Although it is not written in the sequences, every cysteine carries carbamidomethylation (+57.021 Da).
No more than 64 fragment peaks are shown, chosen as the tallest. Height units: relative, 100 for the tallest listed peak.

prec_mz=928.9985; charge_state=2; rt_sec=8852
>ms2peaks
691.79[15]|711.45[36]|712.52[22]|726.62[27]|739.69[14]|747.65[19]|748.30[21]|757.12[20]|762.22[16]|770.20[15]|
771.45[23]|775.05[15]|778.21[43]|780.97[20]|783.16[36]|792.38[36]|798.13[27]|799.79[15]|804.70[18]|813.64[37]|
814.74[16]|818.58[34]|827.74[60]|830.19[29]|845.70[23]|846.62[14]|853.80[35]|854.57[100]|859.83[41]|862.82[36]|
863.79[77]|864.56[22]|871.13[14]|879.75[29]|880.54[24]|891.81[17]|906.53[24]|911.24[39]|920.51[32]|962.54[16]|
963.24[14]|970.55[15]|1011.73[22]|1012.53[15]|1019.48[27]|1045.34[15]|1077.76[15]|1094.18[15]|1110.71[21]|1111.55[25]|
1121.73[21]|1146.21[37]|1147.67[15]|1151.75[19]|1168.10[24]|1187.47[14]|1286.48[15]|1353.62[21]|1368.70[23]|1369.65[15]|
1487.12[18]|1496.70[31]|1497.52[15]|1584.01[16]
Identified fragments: y10 at 1146.21, b7 at 711.45, b9 at 1011.73, b10 at 1110.71, b12 at 1368.70, b15(2+) at 827.74, b9+i at 1012.53, b12+i at 1369.65
Shortlist:
- ARVTALVNWVQ[Deamidated]Q[Deamidated]TLAAN [50%]
- ARVTALVN[Deamidated]WVQQ[Deamidated]TLAAN [15%]
- ARVTALVN[Deamidated]WVQ[Deamidated]QTLAAN [10%]

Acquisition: Sample source (organism): Homo sapiens. Sample details: method: Orbitrap Fusion Lumos, chymotrypsin digest, CID. The sample was digested using chymotrypsin. Fragmentation used: CID. Fragment m/z values are accurate only to about 0.5.